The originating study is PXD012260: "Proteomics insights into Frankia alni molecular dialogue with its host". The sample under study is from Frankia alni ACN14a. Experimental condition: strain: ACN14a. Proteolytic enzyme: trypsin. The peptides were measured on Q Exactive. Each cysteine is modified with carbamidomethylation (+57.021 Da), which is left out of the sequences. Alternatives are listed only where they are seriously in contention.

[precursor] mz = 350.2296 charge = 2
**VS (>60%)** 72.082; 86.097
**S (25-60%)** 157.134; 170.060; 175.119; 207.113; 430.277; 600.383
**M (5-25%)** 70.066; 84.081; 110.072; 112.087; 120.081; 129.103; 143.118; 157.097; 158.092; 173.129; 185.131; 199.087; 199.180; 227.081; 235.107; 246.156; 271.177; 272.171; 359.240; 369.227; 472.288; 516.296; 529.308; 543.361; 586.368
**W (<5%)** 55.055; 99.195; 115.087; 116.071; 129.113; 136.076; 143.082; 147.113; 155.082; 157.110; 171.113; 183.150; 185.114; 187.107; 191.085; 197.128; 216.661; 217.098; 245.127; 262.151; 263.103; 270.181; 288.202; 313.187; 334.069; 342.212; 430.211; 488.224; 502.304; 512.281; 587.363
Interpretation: VGLAAIR
Reliability: high, 99%
Runners-up: none in contention
Modifications: none; Molecular formula: C31H58N10O8; Calculated mass: 698.4439 Da; Error: +1.1 ppm; Matched intensity: 54%; Bond coverage: 6 of 6; Protein's organism: Frankia alni; Neutral mass: 698.445 Da; Residues the ladder does not order: none
Annotated peaks: {"imm(V)": 72.08, "imm(L/I)": 86.10, "imm(R-NH3)": 112.09, "int AA-CO": 115.09, "a2": 129.10, "imm(R)": 129.11, "int AA": 143.08, "int GL-CO": 143.12, "b2": 157.10, "y1-H2O": 157.11, "y1-NH3": 158.09, "int GL": 171.11, "y1": 175.12, "b3": 270.18, "y2-NH3": 271.18, "y2": 288.20, "int GLAA": 313.19, "y3-NH3": 342.21, "y3": 359.24, "y4": 430.28, "y5": 543.36, "y6": 600.38}